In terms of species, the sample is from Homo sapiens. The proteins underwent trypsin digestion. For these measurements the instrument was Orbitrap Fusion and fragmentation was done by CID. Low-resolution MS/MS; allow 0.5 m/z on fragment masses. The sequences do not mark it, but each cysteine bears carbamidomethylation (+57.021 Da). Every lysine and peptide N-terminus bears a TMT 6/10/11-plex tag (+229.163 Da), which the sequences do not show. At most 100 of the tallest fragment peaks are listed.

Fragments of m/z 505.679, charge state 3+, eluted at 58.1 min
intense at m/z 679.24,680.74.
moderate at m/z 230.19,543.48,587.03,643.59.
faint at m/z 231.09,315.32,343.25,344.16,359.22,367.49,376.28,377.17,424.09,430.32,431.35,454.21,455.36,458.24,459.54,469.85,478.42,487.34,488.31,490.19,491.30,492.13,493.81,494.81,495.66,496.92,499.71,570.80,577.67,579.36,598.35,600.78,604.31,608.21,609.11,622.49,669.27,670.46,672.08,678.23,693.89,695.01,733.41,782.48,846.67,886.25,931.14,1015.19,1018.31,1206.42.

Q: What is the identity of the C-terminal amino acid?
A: Lysine (K).

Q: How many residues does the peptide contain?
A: A total of 8 residues.

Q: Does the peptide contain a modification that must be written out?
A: The answer is no.

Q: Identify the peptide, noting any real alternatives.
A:
1) ISPAALKK - 99%

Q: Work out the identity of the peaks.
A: {"587.03": "y_7(2+)", "543.48": "y_6(2+)", "343.25": "b_1", "570.80": "b_7(2+)", "315.32": "a_1", "376.28": "y_1", "430.32": "b_2", "459.54": "y_4(2+)", "499.71": "precursor-H2O(3+)", "424.09": "y_3(2+)", "367.49": "y_2(2+)", "669.27": "b_5", "431.35": "b_2 13C", "377.17": "y_1 13C"}